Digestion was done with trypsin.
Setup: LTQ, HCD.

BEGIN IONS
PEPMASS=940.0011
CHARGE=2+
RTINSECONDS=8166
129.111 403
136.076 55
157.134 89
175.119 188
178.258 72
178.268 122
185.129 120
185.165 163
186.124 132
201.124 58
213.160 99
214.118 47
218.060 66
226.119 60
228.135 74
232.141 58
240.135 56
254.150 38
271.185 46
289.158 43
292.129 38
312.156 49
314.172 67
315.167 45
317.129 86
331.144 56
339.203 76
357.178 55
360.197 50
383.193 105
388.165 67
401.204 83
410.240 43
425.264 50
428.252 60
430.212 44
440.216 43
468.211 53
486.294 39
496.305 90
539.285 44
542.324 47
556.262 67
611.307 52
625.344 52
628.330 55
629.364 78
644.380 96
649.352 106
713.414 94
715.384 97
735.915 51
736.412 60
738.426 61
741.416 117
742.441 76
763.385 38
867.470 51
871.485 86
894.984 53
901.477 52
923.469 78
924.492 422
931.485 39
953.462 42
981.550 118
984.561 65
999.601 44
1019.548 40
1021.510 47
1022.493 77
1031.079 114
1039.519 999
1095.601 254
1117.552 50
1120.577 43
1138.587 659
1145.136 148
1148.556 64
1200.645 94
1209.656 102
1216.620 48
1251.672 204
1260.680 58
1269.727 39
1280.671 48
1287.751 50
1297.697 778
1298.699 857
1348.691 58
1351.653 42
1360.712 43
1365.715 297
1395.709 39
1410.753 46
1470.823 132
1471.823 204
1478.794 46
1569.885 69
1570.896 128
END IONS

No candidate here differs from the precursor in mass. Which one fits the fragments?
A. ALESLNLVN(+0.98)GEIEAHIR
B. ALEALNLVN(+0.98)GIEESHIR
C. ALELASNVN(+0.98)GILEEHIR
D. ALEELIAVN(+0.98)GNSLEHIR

Option A, ALESLNLVN(+0.98)GEIEAHIR.

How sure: almost certain, 99%
Annotated peaks:
1039.519,y9
1138.587,y10
924.492,y8
1365.715,y12
1251.672,y11
175.119,y1
185.129,b2
741.416,b7
383.193,b4-H2O
496.305,y4
157.134,a2
401.204,b4
1022.493,y9-NH3
314.172,b3
738.426,y6
428.252,int(SLNL)
1348.691,y12-NH3
628.330,b6
625.344,y5
611.307,b6-NH3
867.470,y7
425.264,y3
1021.510,y9-H2O
1478.794,y13
315.167,int(SLN)
1120.577,y10-H2O
931.485,p-NH3^2+